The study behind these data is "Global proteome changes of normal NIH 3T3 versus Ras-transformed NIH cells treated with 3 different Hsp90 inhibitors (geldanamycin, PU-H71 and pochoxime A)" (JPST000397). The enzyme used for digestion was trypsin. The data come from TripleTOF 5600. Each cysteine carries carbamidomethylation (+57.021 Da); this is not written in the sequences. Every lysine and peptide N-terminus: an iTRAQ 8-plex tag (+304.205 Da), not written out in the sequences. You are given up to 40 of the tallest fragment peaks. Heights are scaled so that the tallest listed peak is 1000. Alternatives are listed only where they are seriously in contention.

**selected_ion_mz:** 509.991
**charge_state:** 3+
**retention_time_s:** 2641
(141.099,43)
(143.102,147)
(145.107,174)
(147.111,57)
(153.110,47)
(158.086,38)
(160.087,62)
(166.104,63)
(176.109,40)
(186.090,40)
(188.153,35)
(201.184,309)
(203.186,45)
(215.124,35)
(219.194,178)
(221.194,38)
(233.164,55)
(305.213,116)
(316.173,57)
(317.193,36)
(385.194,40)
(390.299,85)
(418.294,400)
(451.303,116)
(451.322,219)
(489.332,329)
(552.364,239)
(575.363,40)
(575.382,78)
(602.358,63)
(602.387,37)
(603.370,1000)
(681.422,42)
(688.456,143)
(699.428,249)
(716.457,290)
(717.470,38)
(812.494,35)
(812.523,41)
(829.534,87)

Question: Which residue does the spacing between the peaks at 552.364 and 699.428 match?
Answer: A residue mass of 147.068, that of phenylalanine (F), matches the observed gap of 147.064.

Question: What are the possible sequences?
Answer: LANILFTK, almost certain

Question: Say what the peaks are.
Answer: 305.21 (whole tag), 390.30 (a1), 418.29 (b1), 451.32 (y1), 489.33 (b2), 552.36 (y2), 575.38 (a3), 603.37 (b3), 681.42 (y3-H2O), 699.43 (y3), 716.46 (b4), 812.52 (y4), 829.53 (b5)

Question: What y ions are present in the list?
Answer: y1, y2, y3 and y4.

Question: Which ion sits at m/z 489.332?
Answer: Ion b2 is the peak at m/z 489.332: the first 2 residues (LA), charge 1+.

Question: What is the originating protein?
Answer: Retinol dehydrogenase 11 (Rdh11, Q9QYF1), residues 204 to 211 (shared; other genes: 1).

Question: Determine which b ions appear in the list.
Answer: b1, b2, b3, b4 and b5.